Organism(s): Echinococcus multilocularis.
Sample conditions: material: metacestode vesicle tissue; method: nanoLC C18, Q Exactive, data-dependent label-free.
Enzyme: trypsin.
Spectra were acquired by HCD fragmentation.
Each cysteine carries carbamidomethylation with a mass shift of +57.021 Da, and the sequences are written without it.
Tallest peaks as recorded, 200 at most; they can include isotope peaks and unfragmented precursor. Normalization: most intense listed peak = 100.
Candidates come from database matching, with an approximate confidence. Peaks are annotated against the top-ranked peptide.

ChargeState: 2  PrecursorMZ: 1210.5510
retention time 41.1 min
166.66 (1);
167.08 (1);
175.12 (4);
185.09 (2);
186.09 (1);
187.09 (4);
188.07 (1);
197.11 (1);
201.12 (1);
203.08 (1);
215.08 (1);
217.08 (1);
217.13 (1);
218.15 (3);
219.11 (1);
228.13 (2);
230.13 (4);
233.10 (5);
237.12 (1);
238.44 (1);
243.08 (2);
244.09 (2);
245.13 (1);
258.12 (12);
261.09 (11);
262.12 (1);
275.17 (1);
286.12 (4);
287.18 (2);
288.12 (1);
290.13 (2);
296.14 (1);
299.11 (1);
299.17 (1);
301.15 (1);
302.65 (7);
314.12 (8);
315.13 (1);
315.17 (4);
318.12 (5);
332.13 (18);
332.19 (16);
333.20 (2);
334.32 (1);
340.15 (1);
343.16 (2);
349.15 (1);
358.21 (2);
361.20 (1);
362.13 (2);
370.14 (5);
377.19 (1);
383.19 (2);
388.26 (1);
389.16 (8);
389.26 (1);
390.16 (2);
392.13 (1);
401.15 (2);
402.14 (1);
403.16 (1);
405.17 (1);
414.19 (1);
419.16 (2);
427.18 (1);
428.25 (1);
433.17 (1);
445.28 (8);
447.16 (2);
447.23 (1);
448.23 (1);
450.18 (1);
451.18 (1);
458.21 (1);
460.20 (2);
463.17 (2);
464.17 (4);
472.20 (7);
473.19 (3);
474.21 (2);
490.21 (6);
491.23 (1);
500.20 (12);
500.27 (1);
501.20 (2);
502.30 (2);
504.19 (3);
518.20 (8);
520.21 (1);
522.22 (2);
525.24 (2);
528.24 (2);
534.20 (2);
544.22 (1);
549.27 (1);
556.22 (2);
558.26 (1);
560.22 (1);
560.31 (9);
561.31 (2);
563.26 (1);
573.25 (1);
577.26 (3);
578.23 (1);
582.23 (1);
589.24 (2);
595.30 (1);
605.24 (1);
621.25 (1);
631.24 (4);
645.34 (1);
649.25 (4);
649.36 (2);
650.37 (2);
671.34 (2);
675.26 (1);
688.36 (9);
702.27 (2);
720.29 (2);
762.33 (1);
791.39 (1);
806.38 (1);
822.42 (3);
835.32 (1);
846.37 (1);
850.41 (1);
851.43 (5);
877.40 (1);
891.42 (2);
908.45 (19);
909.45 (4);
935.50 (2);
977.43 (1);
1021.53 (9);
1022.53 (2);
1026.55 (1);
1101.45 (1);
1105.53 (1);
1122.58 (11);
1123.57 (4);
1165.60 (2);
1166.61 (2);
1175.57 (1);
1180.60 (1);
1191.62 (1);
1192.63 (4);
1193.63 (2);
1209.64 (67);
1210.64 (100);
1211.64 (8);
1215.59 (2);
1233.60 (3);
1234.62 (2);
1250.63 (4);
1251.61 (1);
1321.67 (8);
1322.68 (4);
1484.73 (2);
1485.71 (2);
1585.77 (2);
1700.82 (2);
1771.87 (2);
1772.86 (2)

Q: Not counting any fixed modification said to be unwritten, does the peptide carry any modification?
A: None.

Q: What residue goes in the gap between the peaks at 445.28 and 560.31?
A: The difference is 115.03, which corresponds to aspartate (D), residue mass 115.03.

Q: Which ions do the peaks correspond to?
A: y2 = 218.15; y3 = 332.19; y4 = 445.28; y5 = 560.31; y6 = 688.36; y7 = 851.43; y8 = 908.45; y9 = 1021.53; y10 = 1122.58; y11 = 1250.63; y12 = 1321.67; y13 = 1484.73; y14 = 1585.77; y15 = 1700.82; y16 = 1771.87; b2 = 261.09; b3 = 332.13; b4 = 518.20; b5 = 649.25; b6 = 720.29; b7 = 835.32; y2-NH3 = 201.12; y3-NH3 = 315.17; y4-NH3 = 428.25; y6-NH3 = 671.34; y8-NH3 = 891.42; y10-NH3 = 1105.53; y11-NH3 = 1233.60; b2-H2O = 243.08; b3-H2O = 314.12; b4-H2O = 500.20; b5-H2O = 631.24; b6-H2O = 702.27; a2 = 233.10; a4 = 490.21; a5 = 621.25; NA internal = 186.09; MA internal = 203.08; DT internal = 217.08; IN internal = 228.13; AW-CO internal = 230.13; QD internal = 244.09; AW internal = 258.12; ADT internal = 288.12; WM-CO internal = 290.13; INA internal = 299.17; AQT internal = 301.15; WM internal = 318.12; DIN internal = 343.16; GYQ internal = 349.15; MAW internal = 389.16; MADT internal = 419.16; ADTY internal = 451.18; AWMA internal = 460.20; GYQD internal = 464.17; WMAD internal = 504.19; y3 13C = 333.20; MAW internal 13C = 390.16; b4-H2O 13C = 501.20; y5 13C = 561.31; y8 13C = 909.45; y9 13C = 1022.53; y11-NH3 13C = 1234.62; y12 13C = 1322.68; y16 13C = 1772.86

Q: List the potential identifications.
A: {"EMAWMADTYAQTLGYQDINAK": 0.99}

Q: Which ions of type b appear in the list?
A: b2, b3, b4, b5, b6 and b7.

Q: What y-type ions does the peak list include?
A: y2, y3, y4, y5, y6, y7, y8, y9, y10, y11, y12, y13, y14, y15 and y16.

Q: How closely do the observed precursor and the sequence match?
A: The error is +2.1 ppm relative to the theoretical m/z of 1210.5485.

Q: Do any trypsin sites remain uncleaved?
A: No, none.